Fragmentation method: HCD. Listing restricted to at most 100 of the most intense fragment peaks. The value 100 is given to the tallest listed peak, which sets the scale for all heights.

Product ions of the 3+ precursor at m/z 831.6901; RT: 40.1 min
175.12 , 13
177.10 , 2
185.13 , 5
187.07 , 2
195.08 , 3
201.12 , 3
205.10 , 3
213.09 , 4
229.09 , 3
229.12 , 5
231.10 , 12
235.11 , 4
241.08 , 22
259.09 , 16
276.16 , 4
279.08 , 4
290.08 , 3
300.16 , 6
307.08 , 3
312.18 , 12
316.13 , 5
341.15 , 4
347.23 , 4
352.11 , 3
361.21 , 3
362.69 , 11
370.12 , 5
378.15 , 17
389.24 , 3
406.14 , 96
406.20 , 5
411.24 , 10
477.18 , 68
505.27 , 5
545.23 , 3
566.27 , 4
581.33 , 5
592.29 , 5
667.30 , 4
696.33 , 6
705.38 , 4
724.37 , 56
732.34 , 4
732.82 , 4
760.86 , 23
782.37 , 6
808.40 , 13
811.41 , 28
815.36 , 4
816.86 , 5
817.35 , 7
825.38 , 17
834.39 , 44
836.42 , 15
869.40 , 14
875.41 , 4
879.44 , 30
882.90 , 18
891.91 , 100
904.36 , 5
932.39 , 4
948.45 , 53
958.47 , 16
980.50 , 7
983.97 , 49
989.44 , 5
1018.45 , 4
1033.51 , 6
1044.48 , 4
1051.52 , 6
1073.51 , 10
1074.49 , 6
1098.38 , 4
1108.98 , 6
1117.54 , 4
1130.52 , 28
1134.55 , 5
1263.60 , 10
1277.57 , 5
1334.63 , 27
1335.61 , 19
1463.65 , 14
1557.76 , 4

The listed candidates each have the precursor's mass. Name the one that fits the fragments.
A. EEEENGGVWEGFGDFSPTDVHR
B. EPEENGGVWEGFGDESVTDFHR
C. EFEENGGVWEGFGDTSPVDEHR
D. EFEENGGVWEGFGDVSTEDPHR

EEEENGGVWEGFGDFSPTDVHR, labeled A. b and y ions matched: 15 for A, 2 for B, 3 for C and 3 for D.

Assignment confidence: 99%
Assigned peaks: y1 +R (175.12) | y2 +H (312.18) | y3 +V (411.24) | y6 +PTD (724.37) | y6++ (362.69) | y7 +S (811.41) | y8 +F (958.47) | y9 +D (1073.51) | y10 +G (1130.52) | y11 +F (1277.57) | y12 +G (1334.63) | y13 +E (1463.65) | y13++ (732.34) | y14++ +W (825.38) | b2 +EE (259.09) | y14-NH3++ (816.86) | y19-H2O++ (1044.48) | y20-H2O++ (1108.98) | b2-H2O (241.08) | b3-H2O (370.12) | a2 (231.10) | int(NGG) (229.09)